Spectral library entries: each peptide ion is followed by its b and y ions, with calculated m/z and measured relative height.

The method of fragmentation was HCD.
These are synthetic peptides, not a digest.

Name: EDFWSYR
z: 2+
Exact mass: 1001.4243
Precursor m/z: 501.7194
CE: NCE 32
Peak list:
175.119|15% y1
245.077|17% b2
338.182|15% y2
379.685|3% y5(2+)
392.145|2% b3
425.214|100% y3
611.294|67% y4
758.362|25% y5
873.389|6% y6

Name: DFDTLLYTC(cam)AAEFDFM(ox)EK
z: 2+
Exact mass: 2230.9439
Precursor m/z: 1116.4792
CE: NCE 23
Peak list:
147.113|3% y1
276.155|6% y2
378.130|6% b3
423.191|16% y3
479.177|29% b4
570.259|23% y4
592.261|64% b5
685.286|35% y5
705.345|100% b6
832.355|39% y6
868.409|67% b7
877.394|5% y14(2+)
961.397|52% y7
969.456|31% b8
1032.434|44% y8
1103.471|42% y9
1129.487|13% b9
1200.524|19% b10
1263.502|62% y10
1271.561|19% b11
1364.550|100% y11
1400.604|16% b12
1527.613|88% y12
1640.697|30% y13

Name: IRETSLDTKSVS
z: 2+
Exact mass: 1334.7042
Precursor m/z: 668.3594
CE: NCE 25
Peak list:
292.150|4% y3
420.245|4% y4
458.740|2% b8(2+)
521.293|25% y5
522.788|15% b9(2+)
566.304|53% b10(2+)
587.315|2% b5
615.838|100% b11(2+)
636.320|3% y6
700.399|10% b6
815.426|42% b7
916.473|29% b8
1044.568|15% b9
1131.600|2% b10

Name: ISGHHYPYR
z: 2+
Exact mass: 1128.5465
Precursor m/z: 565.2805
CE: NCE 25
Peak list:
175.119|13% y1
201.123|5% b2
368.182|10% y5(2+)
395.204|34% b4
435.235|52% y3
436.712|36% y6(2+)
465.222|56% y7(2+)
508.738|100% y8(2+)
532.263|36% b5
598.298|62% y4
695.326|36% b6
735.357|72% y5
872.416|3% y6
929.438|10% y7
955.442|11% b8
1016.470|5% y8

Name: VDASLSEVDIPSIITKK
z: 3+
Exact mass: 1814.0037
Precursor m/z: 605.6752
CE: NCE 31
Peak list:
147.113|6% y1
215.103|51% b2
275.208|5% y2
286.140|9% b3
373.172|5% b4
376.255|12% y3
393.758|28% y7(2+)
450.300|2% y8(2+)
486.256|5% b5
489.340|11% y4
557.348|6% y10(2+)
602.424|4% y5
621.869|2% y11(2+)
665.385|23% y12(2+)
689.456|9% y6
702.330|11% b7
721.927|12% y13(2+)
765.443|17% y14(2+)
786.508|100% y7
800.961|26% y15(2+)
858.475|20% y16(2+)
899.592|17% y8
916.426|9% b9
1014.619|40% y9
1113.688|20% y10
1242.730|5% y11
1329.762|10% y12

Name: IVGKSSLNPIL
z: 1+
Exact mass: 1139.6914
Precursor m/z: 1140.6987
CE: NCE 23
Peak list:
342.239|4% y3
398.276|5% b4
456.282|6% y4
685.424|29% b7
743.430|9% y7
799.467|100% b8
896.520|6% b9
928.546|20% y9
1009.604|48% b10
1027.615|4% y10

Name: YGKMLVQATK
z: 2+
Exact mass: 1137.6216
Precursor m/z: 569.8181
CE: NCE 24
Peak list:
147.113|22% y1
248.160|22% y2
319.198|22% y3
349.187|33% b3
447.256|22% y4
459.776|78% y8(2+)
480.228|22% b4
488.286|67% y9(2+)
546.325|33% y5
593.312|22% b5
659.409|56% y6
692.380|11% b6
790.449|100% y7
820.439|11% b7
975.566|11% y9
992.523|11% b9

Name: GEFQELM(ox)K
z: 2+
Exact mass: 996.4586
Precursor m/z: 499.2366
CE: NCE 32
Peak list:
147.113|34% y1
187.071|87% b2
294.148|73% y2
332.670|6% y5(2+)
334.140|9% b3
406.205|25% y6(2+)
407.232|51% y3
536.275|100% y4
664.333|68% y5
811.402|99% y6

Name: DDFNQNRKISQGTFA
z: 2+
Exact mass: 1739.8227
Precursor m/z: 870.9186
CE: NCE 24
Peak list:
231.061|3% b2
237.123|12% y2
338.171|3% y3
378.130|8% b3
395.193|5% y4
492.173|5% b4
523.251|11% y5
566.281|3% b9(2+)
609.797|2% b10(2+)
610.283|31% y6
620.231|5% b5
625.336|3% y11(2+)
673.826|23% b11(2+)
682.357|11% y12(2+)
702.337|9% b12(2+)
723.367|6% y7
752.861|33% b13(2+)
755.892|100% y13(2+)
813.405|49% y14(2+)
826.395|53% b14(2+)
851.462|6% y8
890.375|12% b7
1007.563|4% y9
1018.470|12% b8
1121.606|5% y10
1131.554|40% b9
1218.586|11% b10
1346.645|4% b11

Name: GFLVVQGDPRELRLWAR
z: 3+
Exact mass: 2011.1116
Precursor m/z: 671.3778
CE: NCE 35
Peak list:
175.119|17% y1
205.097|19% b2
273.163|4% y4(2+)
318.181|34% b3
407.756|17% y6(2+)
417.250|12% b4
432.235|2% y3
472.277|1% y7(2+)
516.318|2% b5
545.319|3% y4
598.854|100% y9(2+)
684.878|3% y11(2+)
734.407|1% b13(2+)
748.908|11% y12(2+)
790.949|2% b14(2+)
798.442|18% y13(2+)
814.505|1% y6
816.425|1% b8
847.976|14% y14(2+)
904.518|5% y15(2+)
1198.621|2% b11

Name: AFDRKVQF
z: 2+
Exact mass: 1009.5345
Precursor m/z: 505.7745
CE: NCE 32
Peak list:
166.086|100% y1
219.113|7% b2
294.145|7% y2
339.208|3% y5(2+)
359.206|8% b6(2+)
393.213|2% y3
396.722|5% y6(2+)
423.235|11% b7(2+)
470.256|8% y7(2+)
490.241|6% b4
618.336|24% b5
717.404|25% b6
792.436|18% y6
845.463|5% b7
939.505|4% y7

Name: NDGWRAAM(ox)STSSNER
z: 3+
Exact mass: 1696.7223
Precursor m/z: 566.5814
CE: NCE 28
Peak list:
175.119|4% y1
230.077|32% b2
287.099|5% b3
296.638|3% y5(2+)
304.162|1% y2
347.162|3% y6(2+)
386.180|3% b7(2+)
418.204|5% y3
459.698|8% b8(2+)
464.195|3% y8(2+)
473.178|1% b4
503.214|2% b9(2+)
505.237|19% y4
535.233|4% y10(2+)
592.269|54% y5
613.283|17% y11(2+)
629.279|2% b5
693.316|14% y6
700.316|2% b6
706.323|18% y12(2+)
734.833|100% y13(2+)
771.353|7% b7
780.348|24% y7
792.347|26% y14(2+)
918.389|3% b8
927.384|3% y8
1005.421|1% b9

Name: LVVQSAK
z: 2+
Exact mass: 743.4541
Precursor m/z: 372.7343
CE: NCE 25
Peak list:
147.113|2% y1
213.160|20% b2
218.150|2% y2
266.658|2% y5(2+)
305.182|11% y3
433.241|8% y4
532.309|100% y5
631.377|22% y6